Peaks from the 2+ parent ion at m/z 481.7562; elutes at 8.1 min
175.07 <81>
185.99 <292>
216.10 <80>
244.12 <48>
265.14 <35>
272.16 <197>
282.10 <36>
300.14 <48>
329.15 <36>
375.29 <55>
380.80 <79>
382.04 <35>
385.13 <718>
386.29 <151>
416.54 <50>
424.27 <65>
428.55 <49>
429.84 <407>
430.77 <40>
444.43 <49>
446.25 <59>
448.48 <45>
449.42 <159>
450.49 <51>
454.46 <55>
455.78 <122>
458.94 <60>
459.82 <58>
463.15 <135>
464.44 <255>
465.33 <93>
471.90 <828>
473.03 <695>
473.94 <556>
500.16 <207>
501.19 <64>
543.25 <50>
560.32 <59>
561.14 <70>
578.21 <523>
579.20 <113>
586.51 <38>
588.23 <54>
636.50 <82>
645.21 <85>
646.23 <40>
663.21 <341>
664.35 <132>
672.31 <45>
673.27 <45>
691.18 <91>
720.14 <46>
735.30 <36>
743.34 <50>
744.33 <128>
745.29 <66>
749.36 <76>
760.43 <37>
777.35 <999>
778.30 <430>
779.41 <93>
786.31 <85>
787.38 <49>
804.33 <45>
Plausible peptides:
- GKNYDLPR - very strong
PTMs: none
Molecular formula: C42H67N13O13
Bonds covered: 6 of 7
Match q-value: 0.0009
Neutral mass: 961.498 Da
Fragment matches:
- y1 +R, 175.07
- y3 +LP, 385.13
- y4 +D, 500.16
- y5 +Y, 663.21
- y6 +N, 777.35
- b2 +GK, 185.99
- b3 +N, 300.14
- b4 +Y, 463.15
- b5 +D, 578.21
- b6 +L, 691.18
- y5-H2O, 645.21
- b3-H2O, 282.10
- b5-NH3, 561.14
- y2 or a3, 272.16
- y3 iso1, 386.29
- y4 iso1, 501.19
- b5 iso1, 579.20
- y5 iso1, 664.35
- y6 iso1, 778.30

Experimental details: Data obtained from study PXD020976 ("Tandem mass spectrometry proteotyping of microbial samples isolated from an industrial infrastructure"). The peptides result from digestion with trypsin. Measurements were performed with LTQ Orbitrap as the instrument. Fragments were measured at unit resolution, so match them within 0.5 m/z.